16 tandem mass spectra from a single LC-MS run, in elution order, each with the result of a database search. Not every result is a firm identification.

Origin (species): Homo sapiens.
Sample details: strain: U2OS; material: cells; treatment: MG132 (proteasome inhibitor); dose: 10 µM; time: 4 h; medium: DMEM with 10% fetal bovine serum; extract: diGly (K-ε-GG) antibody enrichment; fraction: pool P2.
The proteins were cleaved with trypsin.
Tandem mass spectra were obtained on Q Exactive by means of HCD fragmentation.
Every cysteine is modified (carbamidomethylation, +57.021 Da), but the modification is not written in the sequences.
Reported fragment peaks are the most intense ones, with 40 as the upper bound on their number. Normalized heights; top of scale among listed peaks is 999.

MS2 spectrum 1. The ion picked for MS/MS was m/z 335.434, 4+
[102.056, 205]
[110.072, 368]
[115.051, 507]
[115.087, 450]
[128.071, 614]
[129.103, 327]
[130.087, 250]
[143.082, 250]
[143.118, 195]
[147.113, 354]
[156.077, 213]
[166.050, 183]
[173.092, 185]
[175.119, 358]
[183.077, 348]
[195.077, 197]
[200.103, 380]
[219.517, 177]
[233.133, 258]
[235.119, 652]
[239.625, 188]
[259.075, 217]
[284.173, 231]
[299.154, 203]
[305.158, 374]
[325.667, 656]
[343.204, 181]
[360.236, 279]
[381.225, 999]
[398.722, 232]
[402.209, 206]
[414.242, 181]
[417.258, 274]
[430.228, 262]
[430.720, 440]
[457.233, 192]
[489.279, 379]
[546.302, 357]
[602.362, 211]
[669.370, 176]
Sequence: VAAAETAK[+114.0429]HQAK
Certainty: 0.60
Labelled peaks: 110.072: immonium H, 147.113: y(1)+, 129.103: y(1)-H2O+, 130.087: y(1)-NH3+, 398.722: y(6)++, 102.056: immonium E, 143.118: a(2)+

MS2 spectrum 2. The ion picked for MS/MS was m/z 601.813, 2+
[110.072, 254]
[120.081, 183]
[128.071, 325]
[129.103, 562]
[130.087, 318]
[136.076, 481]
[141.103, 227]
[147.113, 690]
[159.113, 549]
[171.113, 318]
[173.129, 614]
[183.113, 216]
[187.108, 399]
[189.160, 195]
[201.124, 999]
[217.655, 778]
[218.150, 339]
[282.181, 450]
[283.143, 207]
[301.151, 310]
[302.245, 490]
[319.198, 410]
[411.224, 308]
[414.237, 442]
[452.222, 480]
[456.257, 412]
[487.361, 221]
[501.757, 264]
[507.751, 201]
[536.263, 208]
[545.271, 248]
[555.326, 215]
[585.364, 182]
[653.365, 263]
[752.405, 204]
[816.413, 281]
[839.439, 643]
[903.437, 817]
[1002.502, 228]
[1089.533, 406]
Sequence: LSVSNM[+15.9949]VHTAK
Certainty: 0.99
PTMs: oxidation on M6; Order not fixed by the main ion series: S4-M6
Labelled peaks: 201.124: b(2)+, 903.437: y(8)+, 147.113: y(1)+, 839.439: y(8)-CH4SO+, 173.129: a(2)+, 129.103: y(1)-H2O+, 159.113: int(SV-CO), 452.222: y(8)++, 282.181: b(3)-H2O+, 456.257: y(4)+, 319.198: y(3)+, 1089.533: y(10)+, 187.108: int(SV), 218.150: y(2)+, 130.087: y(1)-NH3+, 301.151: int(VSN), 501.757: y(9)++, 110.072: immonium H, 545.271: y(10)++, 1002.502: y(9)+, 183.113: b(2)-H2O+, 555.326: y(5)+, 536.263: y(10)-H2O++, 283.143: int(VSN-H2O), 752.405: y(7)-CH4SO+

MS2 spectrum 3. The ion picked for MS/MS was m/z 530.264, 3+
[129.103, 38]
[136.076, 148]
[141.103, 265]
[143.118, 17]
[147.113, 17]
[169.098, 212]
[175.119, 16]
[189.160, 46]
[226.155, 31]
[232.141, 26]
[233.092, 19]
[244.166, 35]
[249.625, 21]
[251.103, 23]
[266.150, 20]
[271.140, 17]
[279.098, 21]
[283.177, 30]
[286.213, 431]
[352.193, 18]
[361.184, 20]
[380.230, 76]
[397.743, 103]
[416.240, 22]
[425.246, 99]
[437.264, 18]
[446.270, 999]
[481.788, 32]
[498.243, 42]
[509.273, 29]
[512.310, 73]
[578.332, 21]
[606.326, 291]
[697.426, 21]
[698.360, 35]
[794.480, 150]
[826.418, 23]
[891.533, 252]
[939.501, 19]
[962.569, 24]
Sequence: YDEK[+114.0429]LQSLHEGR
Certainty: 0.90
PTMs: a diglycine remnant of ubiquitin on K4; Order not fixed by the main ion series: Y1-D2, E3-K4, S7-L8
Labelled peaks: 136.076: immonium Y, 498.243: y(4)+, 698.360: y(6)+, 232.141: y(2)+, 251.103: a(2)+, 826.418: y(7)+, 279.098: b(2)+, 249.625: y(4)++, 361.184: y(3)+, 939.501: y(8)+, 175.119: y(1)+

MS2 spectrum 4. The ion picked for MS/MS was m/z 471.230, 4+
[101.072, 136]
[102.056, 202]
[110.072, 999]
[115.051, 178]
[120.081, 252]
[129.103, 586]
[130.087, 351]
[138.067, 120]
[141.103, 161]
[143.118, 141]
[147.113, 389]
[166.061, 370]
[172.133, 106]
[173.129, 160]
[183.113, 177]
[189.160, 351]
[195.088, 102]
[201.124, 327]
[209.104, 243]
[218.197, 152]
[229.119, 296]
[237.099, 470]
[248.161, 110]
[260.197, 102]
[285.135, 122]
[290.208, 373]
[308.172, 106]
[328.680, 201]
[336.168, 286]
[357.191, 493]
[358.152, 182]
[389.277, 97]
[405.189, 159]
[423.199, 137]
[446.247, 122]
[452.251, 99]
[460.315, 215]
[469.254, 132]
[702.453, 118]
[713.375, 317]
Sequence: M[+15.9949]NLEAHLK[+114.0429]ECEHIK
Certainty: 0.50
Labelled peaks: 110.072: immonium H, 129.103: y(1)-H2O+, 147.113: y(1)+, 130.087: y(1)-NH3+, 102.056: immonium E, 260.197: y(2)+

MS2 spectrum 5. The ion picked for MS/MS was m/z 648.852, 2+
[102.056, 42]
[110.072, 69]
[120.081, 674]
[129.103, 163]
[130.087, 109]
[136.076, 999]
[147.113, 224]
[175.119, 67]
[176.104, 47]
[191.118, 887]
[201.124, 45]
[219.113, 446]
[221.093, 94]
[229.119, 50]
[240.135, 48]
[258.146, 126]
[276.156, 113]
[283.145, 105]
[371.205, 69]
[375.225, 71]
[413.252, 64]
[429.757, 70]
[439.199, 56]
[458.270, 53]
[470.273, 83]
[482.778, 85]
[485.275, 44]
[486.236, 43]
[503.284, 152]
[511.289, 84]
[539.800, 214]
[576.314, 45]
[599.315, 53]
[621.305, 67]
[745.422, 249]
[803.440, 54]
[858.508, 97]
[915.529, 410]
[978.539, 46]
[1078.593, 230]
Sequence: AFYGLK[+114.0429]QVEK
Certainty: 0.99
PTMs: a diglycine remnant of ubiquitin on K6; Order not fixed by the main ion series: A1-F2
Labelled peaks: 136.076: immonium Y, 191.118: a(2)+, 120.081: immonium F, 219.113: b(2)+, 915.529: y(7)+, 745.422: y(5)+, 1078.593: y(8)+, 147.113: y(1)+, 539.800: y(8)++, 129.103: y(1)-H2O+, 503.284: y(4)+, 258.146: y(2)-H2O+, 276.156: y(2)+, 130.087: y(1)-NH3+, 858.508: y(6)+, 221.093: int(YG), 470.273: int(K[+114.0429]QV), 375.225: y(3)+, 429.757: y(6)++, 371.205: int(K[+114.0429]Q), 413.252: int(GLK[+114.0429]), 439.199: b(4)+, 458.270: y(7)++, 599.315: int(K[+114.0429]QVE), 229.119: int(VE), 576.314: int(YGLK[+114.0429]), 201.124: int(VE-CO), 485.275: y(4)-H2O+, 102.056: immonium E

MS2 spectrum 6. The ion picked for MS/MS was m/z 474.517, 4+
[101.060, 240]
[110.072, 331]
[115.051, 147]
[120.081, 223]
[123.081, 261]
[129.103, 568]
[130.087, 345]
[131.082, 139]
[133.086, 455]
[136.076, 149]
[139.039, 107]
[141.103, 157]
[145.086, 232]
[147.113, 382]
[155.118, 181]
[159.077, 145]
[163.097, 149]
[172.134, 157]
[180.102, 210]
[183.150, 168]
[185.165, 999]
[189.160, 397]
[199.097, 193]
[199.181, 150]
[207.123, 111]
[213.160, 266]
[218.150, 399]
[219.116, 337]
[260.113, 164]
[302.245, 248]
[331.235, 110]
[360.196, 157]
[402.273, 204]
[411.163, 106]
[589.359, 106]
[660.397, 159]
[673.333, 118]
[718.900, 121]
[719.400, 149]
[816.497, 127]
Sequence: VIM[+15.9949]VTGDHPITAK[+114.0429]AIAK
Certainty: 0.99
PTMs: oxidation on M3 and a diglycine remnant of ubiquitin on K13; Order not fixed by the main ion series: V1-I2, T5-I10, T11-K13
Labelled peaks: 185.165: a(2)+, 129.103: y(1)-H2O+, 218.150: y(2)+, 147.113: y(1)+, 130.087: y(1)-NH3+, 110.072: immonium H, 213.160: b(2)+, 402.273: y(4)+, 360.196: b(3)+, 719.400: y(13)++ iso1, 816.497: y(7)+, 718.900: y(13)++, 331.235: y(3)+, 411.163: int(TGDH)

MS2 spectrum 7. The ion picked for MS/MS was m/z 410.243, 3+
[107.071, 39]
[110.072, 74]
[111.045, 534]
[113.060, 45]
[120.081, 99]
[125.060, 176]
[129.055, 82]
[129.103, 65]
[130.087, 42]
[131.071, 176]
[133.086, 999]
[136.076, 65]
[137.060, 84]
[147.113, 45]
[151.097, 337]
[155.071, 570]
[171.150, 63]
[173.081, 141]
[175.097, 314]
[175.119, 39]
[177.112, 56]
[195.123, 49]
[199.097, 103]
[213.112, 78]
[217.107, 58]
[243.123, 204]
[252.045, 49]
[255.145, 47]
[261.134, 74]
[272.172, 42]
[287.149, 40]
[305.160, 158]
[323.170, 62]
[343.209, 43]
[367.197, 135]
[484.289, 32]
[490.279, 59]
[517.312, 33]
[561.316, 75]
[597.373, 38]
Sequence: IK[+114.0429]QLAAFAPR
Certainty: 0.90
PTMs: a diglycine remnant of ubiquitin on K2; Order not fixed by the main ion series: I1-Q3
Labelled peaks: 120.081: immonium F, 561.316: y(5)+, 490.279: y(4)+, 255.145: y(2)-NH3+, 343.209: y(3)+, 272.172: y(2)+, 175.119: y(1)+, 597.373: b(4)+, 484.289: b(3)+

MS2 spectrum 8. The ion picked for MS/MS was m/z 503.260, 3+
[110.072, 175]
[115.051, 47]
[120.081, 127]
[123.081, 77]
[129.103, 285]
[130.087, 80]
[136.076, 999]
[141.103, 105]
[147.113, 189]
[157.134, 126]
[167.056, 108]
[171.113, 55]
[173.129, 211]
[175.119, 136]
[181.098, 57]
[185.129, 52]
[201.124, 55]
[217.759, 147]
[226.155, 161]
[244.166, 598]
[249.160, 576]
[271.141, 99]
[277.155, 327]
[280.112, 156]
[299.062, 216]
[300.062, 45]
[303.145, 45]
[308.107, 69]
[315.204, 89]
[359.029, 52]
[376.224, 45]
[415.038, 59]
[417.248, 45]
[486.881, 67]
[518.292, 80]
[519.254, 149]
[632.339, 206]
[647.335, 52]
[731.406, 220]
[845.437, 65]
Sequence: CFIK[+114.0429]PTETLER
Certainty: 0.90
PTMs: a diglycine remnant of ubiquitin on K4; Order not fixed by the main ion series: C1-F2, I3-K4, P5-T6, L9-E10
Labelled peaks: 280.112: a(2)+, 175.119: y(1)+, 120.081: immonium F, 518.292: y(4)+, 308.107: b(2)+, 845.437: y(7)+, 647.335: y(5)+, 417.248: y(3)+

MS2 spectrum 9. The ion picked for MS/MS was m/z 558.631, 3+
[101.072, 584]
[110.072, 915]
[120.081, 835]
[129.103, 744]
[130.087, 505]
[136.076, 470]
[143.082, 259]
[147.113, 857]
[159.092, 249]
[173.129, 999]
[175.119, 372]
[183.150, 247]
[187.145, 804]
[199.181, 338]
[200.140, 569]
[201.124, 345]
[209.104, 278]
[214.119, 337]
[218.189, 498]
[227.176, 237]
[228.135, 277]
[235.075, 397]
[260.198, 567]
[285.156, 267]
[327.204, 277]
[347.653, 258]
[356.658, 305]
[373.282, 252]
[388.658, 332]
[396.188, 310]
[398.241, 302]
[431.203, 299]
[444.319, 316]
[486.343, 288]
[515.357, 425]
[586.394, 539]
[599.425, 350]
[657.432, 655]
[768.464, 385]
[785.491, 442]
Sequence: M[+15.9949]SVAHM[+15.9949]SLQAAAALLK
Certainty: 0.99
PTMs: oxidation on M1 and oxidation on M6; Order not fixed by the main ion series: M1-S2, V3-S7
Labelled peaks: 173.129: int(SL-CO), 110.072: immonium H, 147.113: y(1)+, 187.145: y(3)++, 129.103: y(1)-H2O+, 657.432: y(7)+, 101.072: immonium Q, 260.198: y(2)+, 586.394: y(6)+, 130.087: y(1)-NH3+, 785.491: y(8)+, 515.357: y(5)+, 235.075: b(2)+, 768.464: y(8)-NH3+, 201.124: int(SL), 199.181: int(LL-CO), 214.119: int(AAA), 388.658: b(7)++, 444.319: y(4)+, 209.104: int(AH), 327.204: int(AAAL), 285.156: int(AAAA), 143.082: int(AA), 373.282: y(3)+, 227.176: int(LL)

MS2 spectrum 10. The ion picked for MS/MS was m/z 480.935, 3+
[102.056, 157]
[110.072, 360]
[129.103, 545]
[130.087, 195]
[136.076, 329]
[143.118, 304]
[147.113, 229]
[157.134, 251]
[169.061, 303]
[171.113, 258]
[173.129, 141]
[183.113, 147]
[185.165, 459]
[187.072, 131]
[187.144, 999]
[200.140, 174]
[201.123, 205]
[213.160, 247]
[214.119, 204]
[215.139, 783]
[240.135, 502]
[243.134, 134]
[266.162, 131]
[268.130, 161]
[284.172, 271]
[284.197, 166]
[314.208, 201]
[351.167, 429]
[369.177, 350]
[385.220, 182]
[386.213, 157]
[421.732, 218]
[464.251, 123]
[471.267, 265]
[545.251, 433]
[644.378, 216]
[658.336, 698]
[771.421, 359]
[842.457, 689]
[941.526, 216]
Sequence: EGVTLVAILCTHK
Certainty: 0.99
PTMs: only the fixed ones; Order not fixed by the main ion series: E1-G2, V3-L5
Labelled peaks: 187.144: int(TL-CO), 215.139: int(TL), 658.336: y(5)+, 842.457: y(7)+, 129.103: y(1)-H2O+, 185.165: int(LV-CO), 545.251: y(4)+, 110.072: immonium H, 771.421: y(6)+, 369.177: b(4)-H2O+, 143.118: int(VA-CO), 169.061: b(2)-H2O+, 284.172: y(2)+, 471.267: y(8)++, 171.113: int(VA), 213.160: int(LV), 147.113: y(1)+, 421.732: y(7)++, 941.526: y(8)+, 201.123: int(VT), 314.208: int(VTL), 130.087: y(1)-NH3+, 385.220: y(3)+, 284.197: int(LVA), 268.130: b(3)-H2O+, 102.056: a(1)+, 386.213: y(6)++, 183.113: int(VT-H2O), 173.129: int(VT-CO), 187.072: b(2)+, 266.162: y(2)-H2O+

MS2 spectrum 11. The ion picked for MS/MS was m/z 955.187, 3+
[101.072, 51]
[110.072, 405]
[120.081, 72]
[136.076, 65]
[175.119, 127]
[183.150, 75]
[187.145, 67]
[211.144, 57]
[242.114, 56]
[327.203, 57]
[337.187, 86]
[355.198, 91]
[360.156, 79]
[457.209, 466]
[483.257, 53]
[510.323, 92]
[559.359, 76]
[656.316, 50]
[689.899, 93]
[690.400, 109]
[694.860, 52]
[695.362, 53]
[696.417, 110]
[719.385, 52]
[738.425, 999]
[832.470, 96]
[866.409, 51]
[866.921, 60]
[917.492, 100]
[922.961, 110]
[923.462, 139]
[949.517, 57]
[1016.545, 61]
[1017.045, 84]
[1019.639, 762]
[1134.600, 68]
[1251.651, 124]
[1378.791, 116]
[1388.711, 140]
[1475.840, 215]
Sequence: LPGSIQHVYGAQHPPFDPLLHGTLLR
Certainty: 0.90
PTMs: none; Order not fixed by the main ion series: G3-S4, I5-Q6, H7-V8, Y9-Q12, P15-D17, P18-L20, G22-L25
Labelled peaks: 738.425: y(13)++, 1019.639: y(9)+, 457.209: int(PPFD), 110.072: immonium H, 1475.840: y(13)+, 1388.711: b(13)+, 923.462: b(17)++ iso1, 175.119: y(1)+, 1251.651: b(12)+, 1378.791: y(12)+, 696.417: y(6)+, 922.961: b(17)++, 690.400: y(12)++ iso1, 917.492: y(25)+++, 832.470: b(8)+, 689.899: y(12)++, 510.323: y(9)++, 355.198: b(4)+, 337.187: b(4)-H2O+, 1017.045: y(18)++ iso1, 360.156: int(PFD), 559.359: y(5)+, 183.150: a(2)+, 120.081: immonium F, 1134.600: y(20)++, 136.076: immonium Y, 1016.545: y(18)++, 211.144: b(2)+, 327.203: a(4)+, 949.517: prec-NH3+++, 242.114: int(PGS), 483.257: int(PGSIQ), 695.362: b(13)++ iso1, 694.860: b(13)++, 101.072: immonium Q

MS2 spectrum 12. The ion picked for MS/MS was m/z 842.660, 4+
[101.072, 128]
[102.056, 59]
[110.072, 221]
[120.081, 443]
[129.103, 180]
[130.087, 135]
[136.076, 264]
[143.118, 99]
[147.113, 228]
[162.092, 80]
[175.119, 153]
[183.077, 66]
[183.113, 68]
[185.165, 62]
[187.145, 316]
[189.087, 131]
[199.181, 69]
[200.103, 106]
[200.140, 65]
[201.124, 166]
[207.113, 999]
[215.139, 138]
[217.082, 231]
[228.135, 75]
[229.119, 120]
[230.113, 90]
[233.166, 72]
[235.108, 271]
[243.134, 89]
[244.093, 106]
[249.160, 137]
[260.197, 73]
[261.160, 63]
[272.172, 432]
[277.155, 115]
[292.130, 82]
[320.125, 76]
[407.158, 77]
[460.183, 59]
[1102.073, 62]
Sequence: SFGDAQGCTELLNVAHK[+114.0429]YTM[+15.9949]EHFIEVIK
Certainty: 0.60
Labelled peaks: 207.113: a(2)+, 120.081: immonium F, 235.108: b(2)+, 136.076: immonium Y, 147.113: y(1)+, 110.072: immonium H, 129.103: y(1)-H2O+, 201.124: int(EV-CO), 215.139: int(EL-CO), 130.087: y(1)-NH3+, 101.072: immonium Q, 229.119: int(EV), 244.093: int(GDA), 200.103: int(AQ), 243.134: int(EL), 292.130: b(3)+, 407.158: b(4)+, 320.125: int(FGD), 228.135: int(LN), 260.197: y(2)+, 233.166: int(FI-CO), 200.140: int(LN-CO), 261.160: int(FI), 460.183: b(5)-H2O+, 102.056: immonium E

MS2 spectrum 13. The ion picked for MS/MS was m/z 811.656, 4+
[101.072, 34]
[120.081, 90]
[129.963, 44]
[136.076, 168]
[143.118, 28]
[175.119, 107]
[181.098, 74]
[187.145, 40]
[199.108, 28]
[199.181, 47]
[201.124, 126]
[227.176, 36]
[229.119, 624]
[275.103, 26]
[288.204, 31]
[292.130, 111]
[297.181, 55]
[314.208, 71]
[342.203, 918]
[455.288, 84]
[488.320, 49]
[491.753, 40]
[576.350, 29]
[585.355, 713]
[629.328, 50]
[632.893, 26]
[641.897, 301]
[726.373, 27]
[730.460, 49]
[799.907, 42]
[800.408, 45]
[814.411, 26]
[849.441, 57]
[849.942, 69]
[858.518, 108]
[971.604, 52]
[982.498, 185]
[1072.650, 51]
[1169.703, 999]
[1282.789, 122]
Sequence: VPEFDGK[+114.0429]NVSSILGFDSNQLPANAPIEDR
Certainty: 0.60
Labelled peaks: 982.498: y(9)+, 175.119: y(1)+, 120.081: immonium F, 629.328: y(5)+, 491.753: y(9)++, 101.072: immonium Q, 814.411: y(7)+

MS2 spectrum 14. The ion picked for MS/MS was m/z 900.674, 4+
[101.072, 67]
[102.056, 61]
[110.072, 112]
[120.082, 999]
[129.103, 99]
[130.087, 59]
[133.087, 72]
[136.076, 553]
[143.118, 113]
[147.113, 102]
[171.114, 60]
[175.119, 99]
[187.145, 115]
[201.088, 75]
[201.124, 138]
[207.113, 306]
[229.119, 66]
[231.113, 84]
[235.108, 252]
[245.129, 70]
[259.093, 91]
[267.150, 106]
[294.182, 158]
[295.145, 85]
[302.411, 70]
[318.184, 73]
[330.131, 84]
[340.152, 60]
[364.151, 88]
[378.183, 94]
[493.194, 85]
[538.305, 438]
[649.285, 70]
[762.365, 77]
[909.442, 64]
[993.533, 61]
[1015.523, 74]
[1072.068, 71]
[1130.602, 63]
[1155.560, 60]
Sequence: YAEEVGIFFTASGM[+15.9949]DEM[+15.9949]AVEFLHELNVPFFK
Certainty: 0.90
PTMs: oxidation on M14 and oxidation on M17; Order not fixed by the main ion series: Y1-A2, V5-G6, F9-L22, H23-V27, P28-F29
Labelled peaks: 120.082: immonium F, 136.076: immonium Y, 538.305: y(4)+, 207.113: a(2)+, 235.108: b(2)+, 294.182: y(2)+, 201.124: int(EV-CO), 143.118: int(GI-CO), 110.072: immonium H, 267.150: int(FF-CO), 147.113: y(1)+, 129.103: y(1)-H2O+, 259.093: int(EE), 364.151: b(3)+, 493.194: b(4)+, 295.145: int(FF), 330.131: int(AEE), 762.365: b(7)+, 201.088: int(AE), 318.184: int(GIF), 649.285: b(6)+, 245.129: int(PF), 229.119: int(EV), 909.442: b(8)+, 1130.602: y(9)+, 102.056: immonium E, 171.114: int(GI), 130.087: y(1)-NH3+

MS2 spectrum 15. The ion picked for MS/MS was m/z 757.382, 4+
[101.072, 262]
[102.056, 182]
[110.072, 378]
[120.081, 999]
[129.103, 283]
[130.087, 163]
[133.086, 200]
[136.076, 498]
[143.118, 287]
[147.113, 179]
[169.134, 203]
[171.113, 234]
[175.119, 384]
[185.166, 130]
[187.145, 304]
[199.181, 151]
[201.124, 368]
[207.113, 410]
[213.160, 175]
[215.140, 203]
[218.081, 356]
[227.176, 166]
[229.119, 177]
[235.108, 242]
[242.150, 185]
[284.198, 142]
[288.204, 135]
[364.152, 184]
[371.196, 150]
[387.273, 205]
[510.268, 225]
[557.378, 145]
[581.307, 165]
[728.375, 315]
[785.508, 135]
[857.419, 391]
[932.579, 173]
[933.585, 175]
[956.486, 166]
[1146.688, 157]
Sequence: SFEVELK[+114.0429]DAEPDIIEQLVEFAYTAR
Certainty: 0.90
PTMs: a diglycine remnant of ubiquitin on K7; Order not fixed by the main ion series: S1-F2, V4-L17, Y22-A24
Labelled peaks: 120.081: immonium F, 136.076: immonium Y, 207.113: a(2)+, 857.419: y(7)+, 175.119: y(1)+, 728.375: y(6)+, 101.072: immonium Q, 235.108: b(2)+, 510.268: y(4)+, 364.152: b(3)+, 102.056: immonium E, 956.486: y(8)+, 581.307: y(5)+, 371.196: int(IEQ)

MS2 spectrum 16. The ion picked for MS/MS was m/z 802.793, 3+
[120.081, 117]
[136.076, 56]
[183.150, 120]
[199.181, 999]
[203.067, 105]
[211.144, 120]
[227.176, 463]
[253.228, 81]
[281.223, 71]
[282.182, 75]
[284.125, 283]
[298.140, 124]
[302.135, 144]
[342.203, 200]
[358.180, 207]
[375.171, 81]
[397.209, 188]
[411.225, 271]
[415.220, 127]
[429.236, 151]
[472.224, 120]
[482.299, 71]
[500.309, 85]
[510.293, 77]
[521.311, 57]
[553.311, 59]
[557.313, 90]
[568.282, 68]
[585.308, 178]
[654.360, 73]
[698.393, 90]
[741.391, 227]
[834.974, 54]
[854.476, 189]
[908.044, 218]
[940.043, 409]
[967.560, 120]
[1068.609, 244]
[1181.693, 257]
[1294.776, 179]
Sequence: LIDSVPLM[+15.9949]NLLLTLLSTSYRK
Certainty: 0.99
PTMs: oxidation on M8; Order not fixed by the main ion series: P6-L7, M8-L10, S18-K21
Labelled peaks: 199.181: a(2)+, 227.176: b(2)+, 940.043: y(16)++, 284.125: int(DSV-H2O), 411.225: b(4)-H2O+, 1181.693: y(10)+, 1068.609: y(9)+, 741.391: y(6)+, 908.044: y(16)-CH4SO++, 358.180: int(PLM[+15.9949]), 342.203: b(3)+, 854.476: y(7)+, 1294.776: y(11)+, 585.308: int(PLM[+15.9949]NL), 429.236: b(4)+, 302.135: int(DSV), 415.220: int(IDSV), 211.144: int(PL), 472.224: int(PLM[+15.9949]N), 967.560: y(8)+, 183.150: int(PL-CO), 203.067: int(DS), 698.393: int(PLM[+15.9949]NLL), 375.171: int(LM[+15.9949]N), 510.293: b(5)-H2O+, 654.360: y(5)+, 553.311: y(4)+, 136.076: immonium Y, 834.974: y(14)++